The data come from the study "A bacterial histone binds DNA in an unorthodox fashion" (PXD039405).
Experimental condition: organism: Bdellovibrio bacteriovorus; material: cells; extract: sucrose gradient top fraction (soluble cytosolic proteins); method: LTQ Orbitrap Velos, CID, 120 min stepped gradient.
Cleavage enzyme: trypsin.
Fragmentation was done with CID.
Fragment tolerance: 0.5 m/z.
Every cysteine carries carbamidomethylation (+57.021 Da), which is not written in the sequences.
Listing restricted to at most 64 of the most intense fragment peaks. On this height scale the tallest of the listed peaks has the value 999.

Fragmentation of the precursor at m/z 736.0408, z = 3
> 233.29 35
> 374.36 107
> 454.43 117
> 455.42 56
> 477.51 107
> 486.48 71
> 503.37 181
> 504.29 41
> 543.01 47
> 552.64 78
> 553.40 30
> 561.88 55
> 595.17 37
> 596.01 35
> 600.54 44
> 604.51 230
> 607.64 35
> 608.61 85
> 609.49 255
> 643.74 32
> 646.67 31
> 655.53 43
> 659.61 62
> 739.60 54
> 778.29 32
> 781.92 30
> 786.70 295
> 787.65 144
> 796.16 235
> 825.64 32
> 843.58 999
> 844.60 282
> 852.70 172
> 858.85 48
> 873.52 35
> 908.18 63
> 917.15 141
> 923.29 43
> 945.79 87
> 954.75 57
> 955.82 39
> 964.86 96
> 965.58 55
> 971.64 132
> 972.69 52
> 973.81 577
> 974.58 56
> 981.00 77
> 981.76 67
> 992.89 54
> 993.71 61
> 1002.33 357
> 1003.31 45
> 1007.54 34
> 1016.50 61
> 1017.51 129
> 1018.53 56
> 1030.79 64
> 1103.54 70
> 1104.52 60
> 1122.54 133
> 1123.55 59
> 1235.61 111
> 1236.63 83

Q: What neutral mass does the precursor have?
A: (m/z − 1.00728) × 3 = 2205.101 Da.

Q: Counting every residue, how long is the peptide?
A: It contains 20 residues.

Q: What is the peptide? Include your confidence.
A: LFTEEHYSDLQGGLLEGLGK
Confidence: 0.99
Not ruled out: none

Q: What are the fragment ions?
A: [(233.29, "a2"), (374.36, "y4"), (477.51, "y10-H2O 2+"), (486.48, "y10 2+"), (503.37, "y5"), (543.01, "y11 2+"), (561.88, "b9 2+"), (600.54, "y12 2+"), (609.49, "b10-H2O 2+"), (786.70, "y8"), (787.65, "y8 M+1"), (796.16, "b14 2+"), (825.64, "y9-H2O"), (843.58, "y9"), (844.60, "y9 M+1"), (852.70, "b15 2+"), (917.15, "b16 2+"), (945.79, "b17 2+"), (971.64, "y10"), (972.69, "y10 M+1"), (973.81, "y18 2+"), (1002.33, "b18 2+"), (1007.54, "b8"), (1030.79, "b19 2+"), (1122.54, "b9"), (1123.55, "b9 M+1"), (1235.61, "b10"), (1236.63, "b10 M+1")]